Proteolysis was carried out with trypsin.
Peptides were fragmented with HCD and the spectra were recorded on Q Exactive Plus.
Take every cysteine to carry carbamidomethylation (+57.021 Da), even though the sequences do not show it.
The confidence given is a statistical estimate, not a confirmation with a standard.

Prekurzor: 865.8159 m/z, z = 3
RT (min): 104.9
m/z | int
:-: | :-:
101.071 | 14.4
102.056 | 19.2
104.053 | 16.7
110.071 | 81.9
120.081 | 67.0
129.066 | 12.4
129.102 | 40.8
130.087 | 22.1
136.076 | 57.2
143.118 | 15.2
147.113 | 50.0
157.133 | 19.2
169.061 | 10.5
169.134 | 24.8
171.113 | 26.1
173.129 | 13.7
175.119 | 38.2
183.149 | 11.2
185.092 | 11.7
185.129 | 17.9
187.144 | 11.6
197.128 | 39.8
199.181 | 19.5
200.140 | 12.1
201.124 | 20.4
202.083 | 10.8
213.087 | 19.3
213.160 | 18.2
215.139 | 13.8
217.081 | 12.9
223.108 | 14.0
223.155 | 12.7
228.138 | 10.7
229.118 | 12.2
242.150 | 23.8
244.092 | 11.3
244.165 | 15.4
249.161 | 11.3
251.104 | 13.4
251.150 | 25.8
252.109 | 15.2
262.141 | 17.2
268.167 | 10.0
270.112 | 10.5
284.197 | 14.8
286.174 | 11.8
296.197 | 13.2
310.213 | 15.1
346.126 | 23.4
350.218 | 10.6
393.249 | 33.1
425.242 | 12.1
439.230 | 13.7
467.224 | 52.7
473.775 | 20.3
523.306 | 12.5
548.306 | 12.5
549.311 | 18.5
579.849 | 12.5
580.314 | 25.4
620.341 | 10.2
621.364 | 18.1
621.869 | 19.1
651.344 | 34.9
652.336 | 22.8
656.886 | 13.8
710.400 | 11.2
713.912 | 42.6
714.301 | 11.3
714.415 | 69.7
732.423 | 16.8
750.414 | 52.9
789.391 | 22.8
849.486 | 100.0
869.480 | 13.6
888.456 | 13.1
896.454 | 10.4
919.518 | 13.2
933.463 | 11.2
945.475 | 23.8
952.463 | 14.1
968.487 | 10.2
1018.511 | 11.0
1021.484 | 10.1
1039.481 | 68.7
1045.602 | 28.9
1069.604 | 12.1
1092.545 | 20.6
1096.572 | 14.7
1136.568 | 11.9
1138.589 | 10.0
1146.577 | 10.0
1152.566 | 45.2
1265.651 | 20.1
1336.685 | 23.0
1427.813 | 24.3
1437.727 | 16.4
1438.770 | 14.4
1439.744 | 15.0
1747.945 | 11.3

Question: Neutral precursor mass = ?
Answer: Mass (neutral) 2594.426 Da, computed as (m/z − 1.00728) × 3.

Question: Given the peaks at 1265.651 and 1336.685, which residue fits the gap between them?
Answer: Subtraction gives 71.034, which matches the residue mass of alanine (A) (71.037).

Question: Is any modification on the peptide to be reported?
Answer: Modifications to report: none.

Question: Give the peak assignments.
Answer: 147.113 -> y1, 262.141 -> y2, 652.336 -> y5, 789.391 -> y6, 952.463 -> y7, 1039.481 -> y8, 1152.566 -> y9, 1265.651 -> y10, 1336.685 -> y11, 1437.727 -> y12, 217.081 -> b2, 467.224 -> b4, 580.314 -> b5, 651.344 -> b6, 750.414 -> b7, 849.486 -> b8, 425.242 -> b8^2+, 473.775 -> b9^2+, 1045.602 -> b10, 523.306 -> b10^2+, 579.849 -> b11^2+, 129.102 -> y1-18, 130.087 -> y1-17, 1021.484 -> y8-18, 621.364 -> b12-18^2+, 656.886 -> b13-18^2+, 439.230 -> a4, 268.167 -> internal-LTA-18, 284.197 -> internal-LAV, 286.174 -> internal-LTA, 296.197 -> internal-VVP, 310.213 -> internal-PVL, 110.071 -> immonium H, 136.076 -> immonium Y, 621.869 -> b12-18^2+ M+1

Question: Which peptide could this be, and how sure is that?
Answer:
1) TDLHLAVVPVLTALISYHNYLDK: 0.99

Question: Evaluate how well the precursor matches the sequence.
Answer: The theoretical m/z is 865.8109, which gives an error of +5.8 ppm.

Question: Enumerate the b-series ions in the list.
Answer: b2, b4, b5, b6, b7, b8, b9, b10 and b11.

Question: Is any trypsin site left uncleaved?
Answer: Missed sites: 0.

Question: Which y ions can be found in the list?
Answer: y1, y2, y5, y6, y7, y8, y9, y10, y11 and y12.